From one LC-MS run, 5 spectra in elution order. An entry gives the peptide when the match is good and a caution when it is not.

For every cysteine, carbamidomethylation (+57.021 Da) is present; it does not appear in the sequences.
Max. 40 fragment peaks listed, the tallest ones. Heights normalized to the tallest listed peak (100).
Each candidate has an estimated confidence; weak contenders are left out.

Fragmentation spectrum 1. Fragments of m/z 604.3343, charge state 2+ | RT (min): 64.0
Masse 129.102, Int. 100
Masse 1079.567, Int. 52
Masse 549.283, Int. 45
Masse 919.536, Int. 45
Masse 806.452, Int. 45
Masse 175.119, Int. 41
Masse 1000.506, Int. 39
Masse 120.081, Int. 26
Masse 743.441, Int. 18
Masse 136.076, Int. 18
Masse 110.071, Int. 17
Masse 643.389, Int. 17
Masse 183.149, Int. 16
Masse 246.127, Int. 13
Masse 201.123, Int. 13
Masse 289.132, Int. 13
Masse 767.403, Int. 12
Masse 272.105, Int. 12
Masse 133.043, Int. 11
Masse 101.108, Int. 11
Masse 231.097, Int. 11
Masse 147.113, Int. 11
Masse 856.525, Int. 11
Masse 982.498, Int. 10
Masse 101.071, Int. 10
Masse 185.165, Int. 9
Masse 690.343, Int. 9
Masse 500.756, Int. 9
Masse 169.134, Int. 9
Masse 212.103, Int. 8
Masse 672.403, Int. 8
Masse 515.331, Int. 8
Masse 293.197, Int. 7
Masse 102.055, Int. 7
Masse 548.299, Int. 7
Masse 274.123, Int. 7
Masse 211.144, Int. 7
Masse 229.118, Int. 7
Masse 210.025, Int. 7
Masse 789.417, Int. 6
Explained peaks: y1 +R (175.12), y4 +QLV (515.33), y5 +Q (643.39), y6 +Y (806.45), y7 +I (919.54), y8 +C (1079.57), b2 +KC (289.13), b2-NH3 (272.11), a1 (101.11), immonium Q (101.07), immonium C(cam) (133.04), immonium Y (136.08)
Proposed peptide: KCIYQQLVR
ID confidence: 99%
Precursor error: -0.2 ppm; Explained intensity: 38%; Neutral mass: 1206.654 Da; Residues the ladder does not order: Q6-V8

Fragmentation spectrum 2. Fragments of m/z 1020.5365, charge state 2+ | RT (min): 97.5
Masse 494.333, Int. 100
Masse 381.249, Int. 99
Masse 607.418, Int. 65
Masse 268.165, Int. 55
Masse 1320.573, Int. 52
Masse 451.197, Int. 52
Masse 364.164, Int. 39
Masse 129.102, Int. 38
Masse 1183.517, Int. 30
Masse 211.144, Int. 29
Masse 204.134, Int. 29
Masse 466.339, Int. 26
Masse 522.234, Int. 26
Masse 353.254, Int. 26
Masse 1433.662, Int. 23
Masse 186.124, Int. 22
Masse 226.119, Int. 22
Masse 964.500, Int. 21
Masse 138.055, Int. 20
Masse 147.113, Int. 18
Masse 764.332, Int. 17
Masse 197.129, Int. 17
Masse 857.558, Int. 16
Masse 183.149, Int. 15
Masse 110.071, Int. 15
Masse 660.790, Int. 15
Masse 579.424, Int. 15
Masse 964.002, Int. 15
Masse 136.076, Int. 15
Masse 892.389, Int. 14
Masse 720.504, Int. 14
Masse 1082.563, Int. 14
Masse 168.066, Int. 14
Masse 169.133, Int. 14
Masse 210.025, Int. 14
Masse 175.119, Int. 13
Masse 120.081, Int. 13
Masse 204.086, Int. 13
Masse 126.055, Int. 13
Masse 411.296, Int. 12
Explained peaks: y1 +K (147.11), y2 +G (204.13), y3 +C (364.16), y4 +S (451.20), y5 +A (522.23), y7 +NQ (764.33), y8 +Q (892.39), y10 +YQ (1183.52), y11 +H (1320.57), y11^2 (660.79), y12 +I (1433.66), y17^2 (964.00), b2 +IP (211.14), b4 +VA (381.25), b5 +L (494.33), b6 +L (607.42), b7 +I (720.50), b8 +H (857.56), y1-H2O (129.10), y2-H2O (186.12), a2 (183.15), a4 (353.25), a5 (466.34), a6 (579.42), int PV-CO (169.13), int PV (197.13), int PVA (268.17), int ALLI (411.30), immonium H (110.07), immonium Y (136.08), y17^2 13C (964.50)
Proposed peptide: IPVALLIHYQQNQASCGK
ID confidence: 99%
Precursor error: -1.9 ppm; Explained intensity: 88%; Neutral mass: 2039.058 Da; Residues the ladder does not order: V3-A4, Y9-Q10, N12-Q13

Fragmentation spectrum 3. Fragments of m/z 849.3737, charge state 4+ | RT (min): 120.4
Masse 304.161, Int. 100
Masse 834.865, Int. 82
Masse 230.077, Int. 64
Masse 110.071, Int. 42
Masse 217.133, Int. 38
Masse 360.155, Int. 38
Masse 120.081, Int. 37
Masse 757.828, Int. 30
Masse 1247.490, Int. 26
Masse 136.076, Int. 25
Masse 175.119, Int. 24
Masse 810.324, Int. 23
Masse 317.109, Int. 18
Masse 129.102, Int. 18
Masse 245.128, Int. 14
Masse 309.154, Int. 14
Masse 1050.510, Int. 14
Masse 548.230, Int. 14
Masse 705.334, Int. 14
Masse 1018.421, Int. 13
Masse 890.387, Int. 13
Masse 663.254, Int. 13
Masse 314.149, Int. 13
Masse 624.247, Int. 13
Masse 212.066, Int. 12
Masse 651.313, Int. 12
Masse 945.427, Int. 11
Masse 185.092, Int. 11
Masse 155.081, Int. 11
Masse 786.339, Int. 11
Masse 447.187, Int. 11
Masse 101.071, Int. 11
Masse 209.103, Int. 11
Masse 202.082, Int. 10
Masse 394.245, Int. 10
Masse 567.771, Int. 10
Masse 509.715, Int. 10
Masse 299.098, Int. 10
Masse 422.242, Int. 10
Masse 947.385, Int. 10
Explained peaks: y1 +R (175.12), y2 +E (304.16), y4 +ED (548.23), y5 +D (663.25), y6 +F (810.32), y7 +H (947.39), y8 +A (1018.42), y8^2 (509.72), y11 +GGD (1247.49), y11^2 (624.25), y14^2 +PGI (757.83), y15^2 +G (786.34), y16^2 +P (834.87), b2 +DN (230.08), b3 +S (317.11), y17-NH3^2 (890.39), b2-H2O (212.07), b3-H2O (299.10), a2 (202.08), int GP (155.08), int SP (185.09), int AH (209.10), int PF-CO (217.13), int PF (245.13), int PGPG (309.15), int PFD (360.16), int PGPGI (422.24), int SPFD (447.19), immonium Q (101.07), immonium H (110.07), immonium F (120.08)
Proposed peptide: DNSPFDGPGGNLAHAFQPGPGIGGDAHFDEDER isolated at M+1
ID confidence: 50%
Alternative assignments: DNSPFDGPGGN[+0.9840]LAHAFQPGPGIGGDAHFDEDER (25%); DNSPFDGPGGNLAHAFQ[+0.9840]PGPGIGGDAHFDEDER (15%)
Neutral mass: 3393.466 Da (M+1 peak)

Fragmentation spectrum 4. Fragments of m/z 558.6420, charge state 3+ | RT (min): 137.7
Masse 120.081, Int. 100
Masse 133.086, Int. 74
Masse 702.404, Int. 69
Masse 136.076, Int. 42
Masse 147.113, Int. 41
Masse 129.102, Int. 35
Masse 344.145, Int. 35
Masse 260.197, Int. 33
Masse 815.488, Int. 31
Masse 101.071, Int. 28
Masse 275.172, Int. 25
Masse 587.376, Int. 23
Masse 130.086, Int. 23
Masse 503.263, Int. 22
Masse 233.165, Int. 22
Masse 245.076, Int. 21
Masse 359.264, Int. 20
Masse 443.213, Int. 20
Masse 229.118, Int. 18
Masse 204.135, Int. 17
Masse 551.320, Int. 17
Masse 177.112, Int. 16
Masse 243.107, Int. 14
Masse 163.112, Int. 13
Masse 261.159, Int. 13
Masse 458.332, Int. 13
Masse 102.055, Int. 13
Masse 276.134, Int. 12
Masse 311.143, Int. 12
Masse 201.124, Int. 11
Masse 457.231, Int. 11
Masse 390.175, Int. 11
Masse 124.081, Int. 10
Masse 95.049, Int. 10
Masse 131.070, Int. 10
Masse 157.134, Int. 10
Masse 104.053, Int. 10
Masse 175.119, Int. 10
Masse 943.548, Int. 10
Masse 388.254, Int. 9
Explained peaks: y1 +K (147.11), y2 +L (260.20), y3 +V (359.26), y4 +V (458.33), y5 +E (587.38), y6 +D (702.40), y7 +L (815.49), y9 +GA (943.55), b2 +IF (261.16), b4 +QN (503.26), y1-H2O (129.10), y1-NH3 (130.09), a2 (233.17), int LD-CO (201.12), int LD (229.12), int QN (243.11), int DE (245.08), int FQ (276.13), int DEV (344.15), int FQN (390.18), int DEVV (443.21), int LDEV (457.23), immonium Q (101.07), immonium E (102.06), immonium F (120.08)
Proposed peptide: IFQNLDGALDEVVLK
ID confidence: 70%
Alternative assignments: IFQNLN[+0.9840]GALDEVVLK (20%)
Neutral mass: 1672.904 Da

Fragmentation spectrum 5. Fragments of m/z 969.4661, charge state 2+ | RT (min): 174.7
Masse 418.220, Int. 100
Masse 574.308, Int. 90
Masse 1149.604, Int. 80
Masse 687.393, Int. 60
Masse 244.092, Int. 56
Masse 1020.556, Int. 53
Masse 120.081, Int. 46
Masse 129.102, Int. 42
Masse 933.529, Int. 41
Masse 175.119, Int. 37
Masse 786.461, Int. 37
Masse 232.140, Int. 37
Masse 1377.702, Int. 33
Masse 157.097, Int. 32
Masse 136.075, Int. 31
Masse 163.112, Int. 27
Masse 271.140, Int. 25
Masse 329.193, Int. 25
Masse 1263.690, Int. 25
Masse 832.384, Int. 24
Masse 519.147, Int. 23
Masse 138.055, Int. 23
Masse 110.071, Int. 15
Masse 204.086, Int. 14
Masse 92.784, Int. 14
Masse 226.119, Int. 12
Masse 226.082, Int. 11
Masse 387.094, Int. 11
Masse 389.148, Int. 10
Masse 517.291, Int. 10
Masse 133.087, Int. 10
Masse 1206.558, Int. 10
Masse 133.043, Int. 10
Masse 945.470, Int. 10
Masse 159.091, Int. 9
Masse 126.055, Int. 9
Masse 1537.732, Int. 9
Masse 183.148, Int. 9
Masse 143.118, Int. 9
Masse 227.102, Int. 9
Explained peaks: y1 +R (175.12), y2 +G (232.14), y3 +W (418.22), y4 +V (517.29), y5 +G (574.31), y6 +L (687.39), y7 +V (786.46), y8 +F (933.53), y9 +S (1020.56), y10 +E (1149.60), y13 +CDI (1537.73), b2 +GV (157.10), b3 +N (271.14), a2 (129.10), int NE-H2O (226.08), int NE (244.09), int CDI (389.15), int NECD (519.15), immonium F (120.08), immonium C(cam) (133.04), immonium W (159.09)
Proposed peptide: GVNECDIESFVLGVWGR isolated at M+1
ID confidence: 90%
Explained intensity: 72%; Neutral mass: 1936.918 Da (M+1 peak); Residues the ladder does not order: G1-V2, C5-I7

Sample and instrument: Species of origin: Homo sapiens. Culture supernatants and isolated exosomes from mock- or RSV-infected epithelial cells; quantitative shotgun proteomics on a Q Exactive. The digesting enzyme was trypsin. Peptides were fragmented with HCD.